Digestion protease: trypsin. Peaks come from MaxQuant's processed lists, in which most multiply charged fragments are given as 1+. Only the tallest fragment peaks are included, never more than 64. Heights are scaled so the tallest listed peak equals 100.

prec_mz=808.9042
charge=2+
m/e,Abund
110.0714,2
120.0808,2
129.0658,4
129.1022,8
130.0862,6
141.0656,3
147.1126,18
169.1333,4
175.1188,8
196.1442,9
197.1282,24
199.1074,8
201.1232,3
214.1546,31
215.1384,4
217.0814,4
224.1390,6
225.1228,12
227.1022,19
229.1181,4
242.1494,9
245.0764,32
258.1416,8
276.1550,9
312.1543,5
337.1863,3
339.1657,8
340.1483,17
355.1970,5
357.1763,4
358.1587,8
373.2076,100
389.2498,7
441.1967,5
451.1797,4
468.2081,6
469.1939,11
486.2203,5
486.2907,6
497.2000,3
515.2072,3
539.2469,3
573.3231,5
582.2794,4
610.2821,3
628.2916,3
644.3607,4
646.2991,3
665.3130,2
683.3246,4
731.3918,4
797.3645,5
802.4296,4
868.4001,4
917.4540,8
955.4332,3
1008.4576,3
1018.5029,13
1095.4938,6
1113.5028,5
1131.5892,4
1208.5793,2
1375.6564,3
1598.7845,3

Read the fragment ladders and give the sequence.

The precursor is at m/z 808.9042, its charge is 2+, and its neutral mass is 1615.794 Da.

y ladder from the C-terminus, baseline water + proton = 19.018:
y1 147.1126: +128.0948 = K
y2 276.1550: +129.0424 = E
y3 373.2076: +97.0526 = P
y4 486.2907: +113.0831 = L/I
y5 573.3231: +87.0324 = S
y6 644.3607: +71.0376 = A
y7 731.3918: +87.0311 = S
y8 802.4296: +71.0378 = A
y9 917.4540: +115.0244 = D
y10 1018.5029: +101.0489 = T
y11 1131.5892: +113.0863 = L/I
y13 1375.6564: +244.0672 = tentatively D + E, order unknown
MH+ exceeds the last y ion by 241.14, corresponding to tentatively L/I + Q, order unknown

In the b series, reading runs from the N-terminus and begins at a proton (1.007):
b2 242.1494: +241.1421 = tentatively L/I + Q, order unknown
b3 357.1763: +115.0269 = D
b4 486.2203: +129.0440 = E

Together the steps give [241.1421 Da]DELTDASASLPEK, with each open stretch written as its mass. Leu and Ile weigh the same, so both are written L.

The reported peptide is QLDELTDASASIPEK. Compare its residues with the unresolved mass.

The gap of 241.1421 is QL, calculated 241.143.
Whole peptide: calculated 1615.794 Da, measured 1615.794.

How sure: very strong
Matched peaks:
m/z 373.2076: y3
m/z 245.0764: int DE
m/z 214.1546: a2
m/z 197.1282: int LT-H2O
m/z 227.1022: int PE
m/z 147.1126: y1
m/z 340.1483: b3-NH3
m/z 1018.5029: y10
m/z 225.1228: b2-NH3
m/z 469.1939: b4-NH3
m/z 242.1494: b2
m/z 276.1550: y2
m/z 258.1416: y2-H2O
m/z 358.1587: int LDE
m/z 199.1074: int PE-CO
m/z 339.1657: b3-H2O
m/z 917.4540: y9
m/z 129.1022: y1-H2O
m/z 468.2081: b4-H2O
m/z 130.0862: y1-NH3
m/z 486.2907: y4
m/z 224.1390: b2-H2O
m/z 355.1970: y3-H2O
m/z 797.3645: b7-H2O
m/z 486.2203: b4
m/z 573.3231: y5
m/z 1113.5028: b11-H2O
m/z 582.2794: b5-NH3
m/z 868.4001: b8-H2O
m/z 1131.5892: y11
m/z 357.1763: b3
m/z 215.1384: int LT
m/z 731.3918: y7
m/z 802.4296: y8
m/z 217.0814: int TD
m/z 644.3607: y6
m/z 683.3246: b6-NH3
m/z 229.1181: int LD
m/z 1375.6564: y13
m/z 955.4332: b9-H2O
m/z 201.1232: int SI